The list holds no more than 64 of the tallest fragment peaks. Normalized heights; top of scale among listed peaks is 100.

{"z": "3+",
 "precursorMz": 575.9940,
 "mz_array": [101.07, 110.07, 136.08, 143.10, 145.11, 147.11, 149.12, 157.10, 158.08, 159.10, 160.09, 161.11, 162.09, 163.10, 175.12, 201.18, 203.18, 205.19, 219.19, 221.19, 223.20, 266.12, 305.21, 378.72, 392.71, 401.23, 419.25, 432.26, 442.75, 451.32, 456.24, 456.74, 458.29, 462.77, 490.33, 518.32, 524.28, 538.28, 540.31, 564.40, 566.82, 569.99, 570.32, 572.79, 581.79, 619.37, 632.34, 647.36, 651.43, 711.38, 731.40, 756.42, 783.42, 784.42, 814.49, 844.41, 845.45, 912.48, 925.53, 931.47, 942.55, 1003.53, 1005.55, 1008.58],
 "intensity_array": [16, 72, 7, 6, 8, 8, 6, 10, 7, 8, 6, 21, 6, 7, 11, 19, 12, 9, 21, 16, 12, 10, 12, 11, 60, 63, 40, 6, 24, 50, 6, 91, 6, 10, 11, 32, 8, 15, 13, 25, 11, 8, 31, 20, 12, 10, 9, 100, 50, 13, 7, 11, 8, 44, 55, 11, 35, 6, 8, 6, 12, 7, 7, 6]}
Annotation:
647.36,b3
456.74,b5++
110.07,Imm-H
392.71,b4++
814.49,y4
451.32,y1
651.43,y3
784.42,b4
419.25,b1
518.32,b2
570.32,p-NH3+++
564.40,y2
572.79,b7-H2O++
101.07,Imm-Q
538.28,b6++
540.31,y6++
305.21,cleaved tag
942.55,y5
581.79,b7++
490.33,a2
756.42,a4
266.12,internal HQ
462.77,y5-H2O++
619.37,a3
925.53,y5-NH3
569.99,p-H2O+++
136.08,Imm-Y
912.48,b5
Possible identities:
* [iTRAQ8plex]-NVEHQYSLK[iTRAQ8plex] - firm
Modified residues: an iTRAQ 8-plex tag on the N-terminus and an iTRAQ 8-plex tag on K9
Error: -4.0 ppm
Intensity explained: 66%
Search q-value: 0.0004
Species: Phaeodactylum tricornutum
Observed mass: 1724.960 Da
Residues the ladder does not order: none

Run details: Sample from Phaeodactylum tricornutum. Sample conditions: material: cells. Protease: trypsin. Acquired on LTQ Orbitrap Velos.